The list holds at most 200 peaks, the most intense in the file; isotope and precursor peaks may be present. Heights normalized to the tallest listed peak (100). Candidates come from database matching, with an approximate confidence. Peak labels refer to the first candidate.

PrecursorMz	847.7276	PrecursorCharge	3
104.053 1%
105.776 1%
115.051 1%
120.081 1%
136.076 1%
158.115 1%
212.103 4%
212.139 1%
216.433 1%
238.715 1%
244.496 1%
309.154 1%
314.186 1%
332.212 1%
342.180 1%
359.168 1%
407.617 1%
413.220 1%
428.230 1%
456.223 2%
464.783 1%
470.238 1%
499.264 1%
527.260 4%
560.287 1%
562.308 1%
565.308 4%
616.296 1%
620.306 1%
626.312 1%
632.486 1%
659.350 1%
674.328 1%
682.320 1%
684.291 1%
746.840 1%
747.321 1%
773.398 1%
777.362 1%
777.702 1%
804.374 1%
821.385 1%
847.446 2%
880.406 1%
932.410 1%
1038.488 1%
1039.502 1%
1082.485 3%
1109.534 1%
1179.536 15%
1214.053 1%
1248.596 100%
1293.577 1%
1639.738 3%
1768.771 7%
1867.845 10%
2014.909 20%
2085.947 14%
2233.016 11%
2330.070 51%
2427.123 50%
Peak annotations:
  565.308 y5+
  880.406 y8+
  1248.596 y11+
  682.320 y12++
  746.840 y13++
  1639.738 y14+
  1768.771 y15+
  1867.845 y16+
  2014.909 y17+
  2085.947 y18+
  2233.016 y19+
  2330.070 y20+
  777.362 y20+++
  2427.123 y21+
  115.051 b2+
  212.103 b3+
  309.154 b4+
  456.223 b5+
  527.260 b6+
  674.328 b7+
  773.398 b8+
  1293.577 b12+
  428.230 a5+
  499.264 a6+
  342.180 int. PPF
  413.220 int. PPFA
  560.287 int. PPFAF
  659.350 int. PPFAFV
  684.291 int. PRDAED
  120.081 imm. F
  136.076 imm. Y
  777.702 y20+++ iso1
First choice: GGPPFAFVEFEDPRDAEDAVYGR
Confidence: strong, 90%
Close rivals: none found
Calculated mass: 2540.1608 Da
Precursor mass error: +0.1 ppm
Intensity explained: 91%
Backbone bonds with an ion: 13 of 22
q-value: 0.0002
Protein: Serine/arginine-rich splicing factor 1 (SRSF1, Q07955)
Position in protein: 52-74
Organism: Homo sapiens
Order not fixed by the main ion series: P13-D15, A16-D18, A19-R23

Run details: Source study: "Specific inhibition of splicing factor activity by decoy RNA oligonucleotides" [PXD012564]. Taxonomy: Homo sapiens. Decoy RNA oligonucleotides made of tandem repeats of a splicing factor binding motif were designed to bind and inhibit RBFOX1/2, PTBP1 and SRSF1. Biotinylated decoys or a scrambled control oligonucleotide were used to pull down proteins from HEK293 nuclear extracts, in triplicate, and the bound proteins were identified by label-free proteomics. Experimental condition: strain: HEK293; material: nuclear extract; extract: biotinylated RNA oligonucleotide pull-down. Cleavage enzyme: trypsin. MS/MS acquired on Q Exactive. Charge deconvolution was applied to those fragments whose charge was readable.